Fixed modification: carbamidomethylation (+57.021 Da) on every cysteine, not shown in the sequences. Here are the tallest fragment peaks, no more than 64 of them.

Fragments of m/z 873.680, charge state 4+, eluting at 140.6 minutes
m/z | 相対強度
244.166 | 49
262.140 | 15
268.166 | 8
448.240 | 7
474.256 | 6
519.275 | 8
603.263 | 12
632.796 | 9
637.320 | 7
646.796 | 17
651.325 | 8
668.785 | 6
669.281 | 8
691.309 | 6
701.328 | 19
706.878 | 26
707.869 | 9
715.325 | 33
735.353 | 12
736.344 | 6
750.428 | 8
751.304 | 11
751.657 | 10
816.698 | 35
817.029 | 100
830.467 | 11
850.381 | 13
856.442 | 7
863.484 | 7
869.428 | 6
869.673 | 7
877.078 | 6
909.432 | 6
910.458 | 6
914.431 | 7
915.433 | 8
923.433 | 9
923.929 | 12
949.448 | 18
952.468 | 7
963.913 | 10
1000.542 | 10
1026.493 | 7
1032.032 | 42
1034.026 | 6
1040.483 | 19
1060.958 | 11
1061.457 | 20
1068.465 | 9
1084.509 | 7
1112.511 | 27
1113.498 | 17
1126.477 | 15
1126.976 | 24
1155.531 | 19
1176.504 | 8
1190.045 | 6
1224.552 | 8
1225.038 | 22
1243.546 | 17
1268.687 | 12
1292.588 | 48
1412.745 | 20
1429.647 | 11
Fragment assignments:
* 244.166 = y2
* 474.256 = y4
* 637.320 = y5
* 863.484 = y7
* 1000.542 = y8
* 1412.745 = y12
* 706.878 = y12²⁺
* 1032.032 = y18²⁺
* 1155.531 = b10
* 1292.588 = b11
* 646.796 = b11²⁺
* 1429.647 = b12
* 715.325 = b12²⁺
* 923.433 = b16²⁺
* 1040.483 = b18²⁺
* 1190.045 = b21²⁺
* 877.078 = b23³⁺
* 952.468 = b25³⁺
* 914.431 = b16-H2O²⁺
* 869.428 = prec-NH3⁴⁺
* 651.325 = PFTAPH internal
* 869.673 = prec-NH3⁴⁺ 13C
* 923.929 = b16²⁺ 13C
Top candidate: EENPRELESAHHPFTAPHPSDIHLLYTEPK
Reliability: good
PTMs: none | Elemental formula: C156H231N43O49 | Calculated mass: 3490.6906 Da | Explained intensity: 40% | Cleavages seen: 11 of 29 | Source protein: Aspartate--tRNA ligase, mitochondrial (DARS2, Q6PI48) | Position in protein: 491-520 | Measured neutral mass: 3490.691 Da | Order not fixed by the main ion series: E1-A10, P13-A16, P17-H18, P19-D21, T27-E28, P29-K30

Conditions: Organism of origin: Homo sapiens. Conditions of this sample: material: high-grade serous ovarian tumour tissue; clinical group: high-grade serous ovarian cancer. Digestion enzyme: trypsin. Which fragmentation method? HCD.